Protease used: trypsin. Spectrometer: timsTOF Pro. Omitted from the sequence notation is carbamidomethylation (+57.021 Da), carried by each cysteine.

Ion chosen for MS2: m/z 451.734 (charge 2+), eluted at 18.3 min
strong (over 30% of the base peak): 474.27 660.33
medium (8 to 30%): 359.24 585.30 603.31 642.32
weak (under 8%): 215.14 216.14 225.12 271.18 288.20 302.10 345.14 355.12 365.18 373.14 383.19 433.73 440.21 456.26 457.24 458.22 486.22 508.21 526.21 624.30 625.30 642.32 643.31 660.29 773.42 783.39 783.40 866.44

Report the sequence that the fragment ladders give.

Given a precursor m/z of 451.734 and a charge of 2+, the neutral mass equals 901.453 Da.

y fragments, read from the C-terminus, starting with one water and one proton (19.018):
y2 288.20: +269.18 = a mass that would fit L/I + R
y3 359.24: +71.04 = A
y4 474.27: +115.03 = D
y5 603.31: +129.04 = E
y6 660.33: +57.02 = G
y7 773.42: +113.09 = L/I
Delta (MH+ - last y): 129.04 = E

Sequence with mass gaps: ELGEDA[gap 269.18]. Leu and Ile weigh the same, so both are written L.

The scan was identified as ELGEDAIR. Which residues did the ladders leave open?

- IR: calculated 269.185, observed 269.18
Peptide mass: 901.451 Da (calculated).

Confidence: near certain, 99%
Peak assignments: [(288.20, "y2 +IR"), (359.24, "y3 +A"), (474.27, "y4 +D"), (603.31, "y5 +E"), (660.33, "y6 +G"), (773.42, "y7 +L"), (271.18, "y2-NH3"), (456.26, "y4-H2O"), (457.24, "y4-NH3"), (585.30, "y5-H2O"), (642.32, "y6-H2O"), (643.31, "y6-NH3"), (225.12, "b2-H2O"), (526.21, "b5-H2O"), (215.14, "a2"), (302.10, "int. GED"), (373.14, "int. GEDA")]